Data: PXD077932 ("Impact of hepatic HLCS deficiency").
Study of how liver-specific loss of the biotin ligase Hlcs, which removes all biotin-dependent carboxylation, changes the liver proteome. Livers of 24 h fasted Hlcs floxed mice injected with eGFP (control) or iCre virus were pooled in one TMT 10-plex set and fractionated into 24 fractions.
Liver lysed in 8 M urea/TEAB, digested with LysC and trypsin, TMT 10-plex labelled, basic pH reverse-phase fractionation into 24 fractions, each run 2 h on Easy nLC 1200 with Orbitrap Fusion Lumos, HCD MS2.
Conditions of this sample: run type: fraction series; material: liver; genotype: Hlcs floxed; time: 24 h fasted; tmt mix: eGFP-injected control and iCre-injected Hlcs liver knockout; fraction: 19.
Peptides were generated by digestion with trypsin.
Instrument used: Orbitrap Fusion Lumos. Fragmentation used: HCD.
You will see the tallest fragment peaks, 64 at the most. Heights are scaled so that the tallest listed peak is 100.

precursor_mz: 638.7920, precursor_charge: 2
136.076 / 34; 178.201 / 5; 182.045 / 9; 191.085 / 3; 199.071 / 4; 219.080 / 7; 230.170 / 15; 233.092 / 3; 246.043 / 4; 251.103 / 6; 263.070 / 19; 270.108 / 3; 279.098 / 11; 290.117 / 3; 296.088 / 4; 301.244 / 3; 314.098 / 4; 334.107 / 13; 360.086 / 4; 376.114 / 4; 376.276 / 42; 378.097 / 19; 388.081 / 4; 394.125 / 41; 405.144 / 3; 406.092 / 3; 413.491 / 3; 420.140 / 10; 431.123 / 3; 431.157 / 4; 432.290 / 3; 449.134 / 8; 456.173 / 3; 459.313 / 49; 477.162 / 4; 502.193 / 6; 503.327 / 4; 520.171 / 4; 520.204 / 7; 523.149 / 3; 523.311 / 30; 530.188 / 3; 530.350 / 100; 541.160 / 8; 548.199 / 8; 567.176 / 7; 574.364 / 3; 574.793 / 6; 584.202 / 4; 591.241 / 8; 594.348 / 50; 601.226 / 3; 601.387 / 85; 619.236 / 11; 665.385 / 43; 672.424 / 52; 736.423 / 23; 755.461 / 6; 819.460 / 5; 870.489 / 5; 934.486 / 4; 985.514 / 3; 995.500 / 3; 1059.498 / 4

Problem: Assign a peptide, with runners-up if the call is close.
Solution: YDDM[Oxidation]ASAMK[TMT6plex] (probable)

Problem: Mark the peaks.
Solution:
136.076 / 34 imm(Y); 178.201 / 5 ?; 182.045 / 9 ?; 191.085 / 3 ?; 199.071 / 4 ?; 219.080 / 7 ?; 230.170 / 15 cleaved tag; 233.092 / 3 ?; 246.043 / 4 ?; 251.103 / 6 a2; 263.070 / 19 ?; 270.108 / 3 ?; 279.098 / 11 b2; 290.117 / 3 int SAM; 296.088 / 4 ?; 301.244 / 3 ?; 314.098 / 4 ?; 334.107 / 13 int DM[Oxidation]A; 360.086 / 4 ?; 376.114 / 4 b3-H2O; 376.276 / 42 y1; 378.097 / 19 int DDM[Oxidation]; 388.081 / 4 ?; 394.125 / 41 b3; 405.144 / 3 ?; 406.092 / 3 ?; 413.491 / 3 ?; 420.140 / 10 ?; 431.123 / 3 ?; 431.157 / 4 ?; 432.290 / 3 ?; 449.134 / 8 int DDM[Oxidation]A; 456.173 / 3 ?; 459.313 / 49 ?; 477.162 / 4 b4-CH4SO; 502.193 / 6 ?; 503.327 / 4 ?; 520.171 / 4 ?; 520.204 / 7 ?; 523.149 / 3 b4-H2O; 523.311 / 30 ?; 530.188 / 3 ?; 530.350 / 100 ?; 541.160 / 8 b4; 548.199 / 8 b5-CH4SO; 567.176 / 7 ?; 574.364 / 3 ?; 574.793 / 6 ?; 584.202 / 4 ?; 591.241 / 8 ?; 594.348 / 50 ?; 601.226 / 3 ?; 601.387 / 85 ?; 619.236 / 11 ?; 665.385 / 43 y4; 672.424 / 52 ?; 736.423 / 23 y5; 755.461 / 6 ?; 819.460 / 5 y6-CH4SO; 870.489 / 5 ?; 934.486 / 4 y7-CH4SO; 985.514 / 3 ?; 995.500 / 3 ?; 1059.498 / 4 ?